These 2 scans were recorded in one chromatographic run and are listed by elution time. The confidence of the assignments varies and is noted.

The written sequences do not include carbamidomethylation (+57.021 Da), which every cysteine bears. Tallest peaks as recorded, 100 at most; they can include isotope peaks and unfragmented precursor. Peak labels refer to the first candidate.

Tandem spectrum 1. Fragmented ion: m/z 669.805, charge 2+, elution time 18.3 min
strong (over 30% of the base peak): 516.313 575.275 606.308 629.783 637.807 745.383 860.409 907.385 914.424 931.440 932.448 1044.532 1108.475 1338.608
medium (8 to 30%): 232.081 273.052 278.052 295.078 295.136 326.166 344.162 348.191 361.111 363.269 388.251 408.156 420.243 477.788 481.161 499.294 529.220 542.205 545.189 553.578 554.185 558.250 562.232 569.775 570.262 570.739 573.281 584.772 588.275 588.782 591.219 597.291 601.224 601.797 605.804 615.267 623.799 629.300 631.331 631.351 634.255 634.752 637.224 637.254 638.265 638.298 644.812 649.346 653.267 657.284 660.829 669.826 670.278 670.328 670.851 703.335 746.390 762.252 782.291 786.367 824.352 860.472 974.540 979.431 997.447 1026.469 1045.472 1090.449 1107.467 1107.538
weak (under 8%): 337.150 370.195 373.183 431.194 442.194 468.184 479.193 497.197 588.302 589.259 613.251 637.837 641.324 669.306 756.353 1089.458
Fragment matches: 388.25 y_3 | 516.31 y_4 | 631.35 y_5 | 745.38 y_6 | 860.41 y_7 | 931.44 y_8 | 1044.53 y_9 | 295.08 b_2 | 408.16 b_3 | 479.19 b_4 | 499.29 y_4-NH3 | 914.42 y_8-NH3 | 344.16 b_3-CH4SO | 637.81 p-CH4SO²⁺ | 1338.61 p | 746.39 y_6 isotope
Putative peptide: M(+15.99)M(+15.99)LADNDQQLK
Est. probability: 99%
Could also be: none found

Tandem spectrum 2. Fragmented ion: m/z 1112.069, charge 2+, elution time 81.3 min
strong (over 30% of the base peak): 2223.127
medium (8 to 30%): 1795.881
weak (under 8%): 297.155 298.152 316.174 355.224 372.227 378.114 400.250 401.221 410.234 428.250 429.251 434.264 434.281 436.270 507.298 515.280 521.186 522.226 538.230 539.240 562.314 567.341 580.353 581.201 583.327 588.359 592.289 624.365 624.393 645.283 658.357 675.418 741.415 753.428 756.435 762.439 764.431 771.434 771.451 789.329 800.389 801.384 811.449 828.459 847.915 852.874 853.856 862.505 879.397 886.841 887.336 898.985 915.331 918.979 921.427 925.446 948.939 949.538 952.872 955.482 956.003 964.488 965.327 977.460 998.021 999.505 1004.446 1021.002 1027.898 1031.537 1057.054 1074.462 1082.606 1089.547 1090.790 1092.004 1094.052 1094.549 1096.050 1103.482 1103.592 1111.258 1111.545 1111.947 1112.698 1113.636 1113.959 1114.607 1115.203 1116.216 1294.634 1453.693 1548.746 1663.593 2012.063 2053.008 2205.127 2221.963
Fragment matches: 434.26 y_4 | 562.31 y_5 | 762.44 y_7 | 1294.63 y_12 | 800.39 y_15²⁺ | 1795.88 y_17 | 2053.01 y_20 | 428.25 b_5 | 624.37 b_7 | 771.43 b_8 | 828.46 b_9 | 1089.55 b_11 | 1548.75 b_16 | 297.16 b_4-H2O | 410.23 b_5-H2O | 507.30 b_6-H2O | 753.43 b_8-H2O | 2223.13 p | 429.25 b_5 isotope
Putative peptide: GIGSLPVFGTCDASVSLQSSIK
Est. probability: 60%
Could also be: none found

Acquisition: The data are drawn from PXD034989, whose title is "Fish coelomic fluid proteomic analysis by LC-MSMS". Digestion of the proteins employed trypsin. Tandem mass spectra were obtained on timsTOF Pro.